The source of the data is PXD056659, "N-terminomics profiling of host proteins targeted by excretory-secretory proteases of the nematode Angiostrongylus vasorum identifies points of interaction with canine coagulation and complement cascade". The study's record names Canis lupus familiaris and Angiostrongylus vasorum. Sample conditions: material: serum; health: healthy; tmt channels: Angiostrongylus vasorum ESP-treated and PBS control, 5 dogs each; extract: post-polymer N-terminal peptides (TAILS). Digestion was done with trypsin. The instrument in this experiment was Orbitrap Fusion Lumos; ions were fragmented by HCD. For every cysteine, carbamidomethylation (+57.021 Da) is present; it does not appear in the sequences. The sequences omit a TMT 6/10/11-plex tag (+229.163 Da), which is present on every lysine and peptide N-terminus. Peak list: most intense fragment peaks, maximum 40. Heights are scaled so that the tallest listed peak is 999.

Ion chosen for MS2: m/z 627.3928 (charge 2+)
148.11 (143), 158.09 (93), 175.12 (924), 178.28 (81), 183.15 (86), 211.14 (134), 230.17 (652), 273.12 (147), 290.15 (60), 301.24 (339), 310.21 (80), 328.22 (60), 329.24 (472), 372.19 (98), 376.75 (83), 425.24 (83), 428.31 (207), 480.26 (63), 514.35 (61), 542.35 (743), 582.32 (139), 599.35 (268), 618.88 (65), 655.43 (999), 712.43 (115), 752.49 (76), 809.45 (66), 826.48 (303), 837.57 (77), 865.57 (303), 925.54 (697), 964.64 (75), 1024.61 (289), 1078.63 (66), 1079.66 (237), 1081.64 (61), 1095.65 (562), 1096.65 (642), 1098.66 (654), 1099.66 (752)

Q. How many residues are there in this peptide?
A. It contains 9 residues.

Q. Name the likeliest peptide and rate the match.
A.
#1 VVNLPIVDR - 99%

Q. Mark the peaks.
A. b4 (655.43), y1 (175.12), b3 (542.35), y8 (925.54), cleaved tag (230.17), b1 (329.24), a1 (301.24), b6 (865.57), y7 (826.48), y5 (599.35), b8 (1079.66), b2 (428.31), y2-NH3 (273.12), y5-NH3 (582.32), int(LP) (211.14), y6 (712.43), y3-NH3 (372.19), y1-NH3 (158.09), int(LP-CO) (183.15), int(PIVD) (425.24), int(PIV) (310.21), a6 (837.57), b5 (752.49), b7 (964.64), y7-NH3 (809.45), precursor-NH3++ (618.88), a3 (514.35), y2 (290.15)

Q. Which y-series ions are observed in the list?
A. y1, y2, y5, y6, y7 and y8.

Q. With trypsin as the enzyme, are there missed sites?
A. No.

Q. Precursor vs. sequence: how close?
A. The calculated m/z comes out at 627.3926, for an error of +0.3 ppm.